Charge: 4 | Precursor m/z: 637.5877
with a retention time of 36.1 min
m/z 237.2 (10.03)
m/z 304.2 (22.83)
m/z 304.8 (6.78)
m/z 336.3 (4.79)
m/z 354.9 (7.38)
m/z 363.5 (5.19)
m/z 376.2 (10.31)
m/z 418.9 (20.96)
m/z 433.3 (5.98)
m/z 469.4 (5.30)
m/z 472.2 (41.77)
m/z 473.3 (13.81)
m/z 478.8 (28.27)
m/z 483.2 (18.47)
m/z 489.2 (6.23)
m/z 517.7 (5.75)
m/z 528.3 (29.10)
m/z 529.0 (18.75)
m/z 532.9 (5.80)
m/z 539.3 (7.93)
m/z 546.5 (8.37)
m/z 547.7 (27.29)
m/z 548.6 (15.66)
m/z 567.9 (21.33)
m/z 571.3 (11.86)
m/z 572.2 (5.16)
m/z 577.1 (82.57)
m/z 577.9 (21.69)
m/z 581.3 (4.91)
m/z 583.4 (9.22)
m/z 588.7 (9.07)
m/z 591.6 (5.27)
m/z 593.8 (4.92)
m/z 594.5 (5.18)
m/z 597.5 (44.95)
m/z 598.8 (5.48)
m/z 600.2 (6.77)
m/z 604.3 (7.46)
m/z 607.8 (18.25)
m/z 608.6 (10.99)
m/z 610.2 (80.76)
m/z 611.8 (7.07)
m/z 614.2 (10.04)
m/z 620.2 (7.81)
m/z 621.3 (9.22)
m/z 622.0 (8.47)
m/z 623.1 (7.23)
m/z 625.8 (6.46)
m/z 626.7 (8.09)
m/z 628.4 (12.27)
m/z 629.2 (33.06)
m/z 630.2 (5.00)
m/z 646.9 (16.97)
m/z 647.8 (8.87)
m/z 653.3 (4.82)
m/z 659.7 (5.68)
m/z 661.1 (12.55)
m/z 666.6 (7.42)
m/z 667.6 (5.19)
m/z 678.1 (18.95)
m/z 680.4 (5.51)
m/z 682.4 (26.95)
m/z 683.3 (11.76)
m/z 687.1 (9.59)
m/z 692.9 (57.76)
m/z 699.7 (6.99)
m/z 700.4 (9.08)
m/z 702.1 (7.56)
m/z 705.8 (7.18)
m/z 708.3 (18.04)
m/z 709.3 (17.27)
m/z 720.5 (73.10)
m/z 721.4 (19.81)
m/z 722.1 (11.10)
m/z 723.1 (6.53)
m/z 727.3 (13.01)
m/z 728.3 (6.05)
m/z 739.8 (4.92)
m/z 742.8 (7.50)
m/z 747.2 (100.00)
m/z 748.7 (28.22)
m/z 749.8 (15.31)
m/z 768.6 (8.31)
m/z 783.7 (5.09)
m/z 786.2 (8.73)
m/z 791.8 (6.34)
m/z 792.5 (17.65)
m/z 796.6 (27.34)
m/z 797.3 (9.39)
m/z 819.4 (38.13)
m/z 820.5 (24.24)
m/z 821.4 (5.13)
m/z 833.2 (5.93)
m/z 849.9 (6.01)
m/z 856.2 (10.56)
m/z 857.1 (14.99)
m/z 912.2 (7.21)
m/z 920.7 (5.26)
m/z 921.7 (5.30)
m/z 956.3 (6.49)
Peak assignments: y2 = 304.2; b5++ = 418.9; y3 = 433.3; b2 = 472.2; b2 isotope = 473.3; b6++ = 483.2; b13+++ = 577.1; b8++ = 597.5; b14+++ = 610.2; y11++ = 628.4; b9++ = 646.9; y12++ = 678.1; b10++ = 682.4; y18+++ = 692.9; b4 = 708.3; y6 = 720.5; y6 isotope = 721.4; y13++ = 727.3; b11++ = 747.2; b12++ = 796.6; y7 = 819.4; y7 isotope = 820.5; y16++ = 920.7
Proposed peptide: [TMT6plex]-IEVHQEEVVAEVHVSTVEER (almost certain, 99%)
PTMs: a TMT 6/10/11-plex tag on the N-terminus; Chemical formula: C107[13C]4H180N29[15N]O38; Error: +1.5 ppm; Taxon: Homo sapiens; Measured neutral mass: 2546.322 Da

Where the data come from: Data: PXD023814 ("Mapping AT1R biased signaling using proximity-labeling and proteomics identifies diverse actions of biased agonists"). The sample was obtained from Homo sapiens. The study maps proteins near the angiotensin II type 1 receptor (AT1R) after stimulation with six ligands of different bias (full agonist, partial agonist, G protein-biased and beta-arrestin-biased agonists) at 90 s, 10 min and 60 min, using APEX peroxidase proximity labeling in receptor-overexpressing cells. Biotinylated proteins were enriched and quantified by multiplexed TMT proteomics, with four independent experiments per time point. Recorded for this sample: material: cells (streptavidin-enriched proximity-labeled proteins); genotype: doxycycline-inducible AT1R-APEX overexpression; extract: biotin-streptavidin enrichment; method: TMT multiplexed labeling, Orbitrap. The proteins had been digested by trypsin. The data were collected using CID fragmentation. Expect fragment mass errors of up to 0.5 m/z.